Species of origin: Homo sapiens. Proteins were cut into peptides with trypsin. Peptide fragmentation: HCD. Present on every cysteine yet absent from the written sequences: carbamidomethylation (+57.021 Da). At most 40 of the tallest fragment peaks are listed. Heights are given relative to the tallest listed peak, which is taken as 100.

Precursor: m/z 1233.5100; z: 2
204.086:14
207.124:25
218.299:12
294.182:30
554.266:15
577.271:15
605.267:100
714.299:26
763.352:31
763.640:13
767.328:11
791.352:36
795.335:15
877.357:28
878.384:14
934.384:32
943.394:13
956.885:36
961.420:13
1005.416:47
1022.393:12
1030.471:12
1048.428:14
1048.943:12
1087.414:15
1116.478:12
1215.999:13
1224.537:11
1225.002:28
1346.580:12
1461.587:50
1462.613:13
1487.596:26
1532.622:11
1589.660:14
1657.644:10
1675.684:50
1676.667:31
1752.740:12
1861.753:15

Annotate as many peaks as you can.
y2 294.182
y4 554.266
y5 714.299
y6 877.357
y7 934.384
y8 1005.416
y12 1487.596
y14 1675.684
y15 1861.753
y17++ 1048.428
b6 605.267
b7 791.352
b8 878.384
b10 1116.478
b12 1346.580
b13 1461.587
b14 1532.622
b15 1589.660
b15++ 795.335
b16 1752.740
b17++ 956.885
b18++ 1022.393
y14-H2O 1657.644
b9-H2O 961.420
a6 577.271
a7 763.352
p-NH3++ 1225.002

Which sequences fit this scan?
1. [-17.0265]-QATSPHWSTHTEDAGYCMEFK (prob. 0.99)

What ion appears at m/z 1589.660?
It is b15 at m/z 1589.660: the first 15 residues (QATSPHWSTHTEDAG), charge 1+.